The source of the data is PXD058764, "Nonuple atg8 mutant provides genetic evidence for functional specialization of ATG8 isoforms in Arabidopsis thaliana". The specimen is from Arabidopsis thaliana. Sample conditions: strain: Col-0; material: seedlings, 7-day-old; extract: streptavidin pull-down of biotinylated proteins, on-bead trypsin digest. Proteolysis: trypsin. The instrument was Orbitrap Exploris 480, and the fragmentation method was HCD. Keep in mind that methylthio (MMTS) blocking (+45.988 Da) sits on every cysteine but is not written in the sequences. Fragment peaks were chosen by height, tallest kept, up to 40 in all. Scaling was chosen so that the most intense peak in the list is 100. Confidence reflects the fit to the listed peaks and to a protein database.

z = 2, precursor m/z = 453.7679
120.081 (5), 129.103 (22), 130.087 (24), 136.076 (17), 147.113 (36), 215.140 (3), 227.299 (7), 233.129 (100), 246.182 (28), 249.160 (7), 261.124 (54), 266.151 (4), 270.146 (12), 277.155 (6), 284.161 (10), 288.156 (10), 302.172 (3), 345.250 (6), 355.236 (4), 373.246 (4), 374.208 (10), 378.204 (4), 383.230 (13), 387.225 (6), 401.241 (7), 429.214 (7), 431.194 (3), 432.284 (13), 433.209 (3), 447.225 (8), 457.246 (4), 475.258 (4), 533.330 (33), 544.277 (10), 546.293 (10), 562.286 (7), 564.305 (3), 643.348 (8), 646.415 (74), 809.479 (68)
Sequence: PYITSVVK [99%]
PTMs: none | Mass error: -1.1 ppm | Bonds covered: 7 of 7 | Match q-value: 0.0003 | Order not shown by the fragments: none
Peaks accounted for: 147.113 (y1), 246.182 (y2), 345.250 (y3), 432.284 (y4), 533.330 (y5), 646.415 (y6), 809.479 (y7), 261.124 (b2), 374.208 (b3), 475.258 (b4), 562.286 (b5), 129.103 (y1-H2O), 130.087 (y1-NH3), 457.246 (b4-H2O), 544.277 (b5-H2O), 643.348 (b6-H2O), 233.129 (a2), 215.140 (internal IT), 249.160 (internal YI-CO), 270.146 (internal TSV-H2O), 277.155 (internal YI), 284.161 (internal ITS-H2O), 288.156 (internal TSV), 302.172 (internal ITS), 378.204 (internal YIT), 387.225 (internal TSVV), 401.241 (internal ITSV), 136.076 (Y immonium)